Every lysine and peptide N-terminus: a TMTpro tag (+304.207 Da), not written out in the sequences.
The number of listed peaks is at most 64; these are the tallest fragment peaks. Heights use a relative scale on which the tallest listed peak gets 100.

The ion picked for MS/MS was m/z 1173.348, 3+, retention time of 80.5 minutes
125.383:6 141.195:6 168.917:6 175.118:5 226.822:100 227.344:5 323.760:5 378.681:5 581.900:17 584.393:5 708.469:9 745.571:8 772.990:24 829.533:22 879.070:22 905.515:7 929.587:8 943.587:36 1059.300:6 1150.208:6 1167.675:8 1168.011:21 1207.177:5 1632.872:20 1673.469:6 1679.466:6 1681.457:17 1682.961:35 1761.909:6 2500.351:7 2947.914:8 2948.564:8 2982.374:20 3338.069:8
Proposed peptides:
  RGVLKPGVELVEPTSGNTGIALAYVAAAR 0.90
PTMs: only the fixed ones
Theoretical neutral mass: 3517.0277 Da
Neutral mass: 3517.022 Da
Matched peaks:
y1: 175.118
y9: 905.515
y17: 1632.872
y18: 1761.909
b5^2+: 581.900
b8^2+: 708.469
b9^2+: 772.990
b10^2+: 829.533
b11^2+: 879.070
b12^2+: 943.587
precursor-NH3^3+: 1167.675
precursor-NH3^3+ iso1: 1168.011

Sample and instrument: The digest was prepared with trypsin. Measured on Orbitrap Fusion Lumos.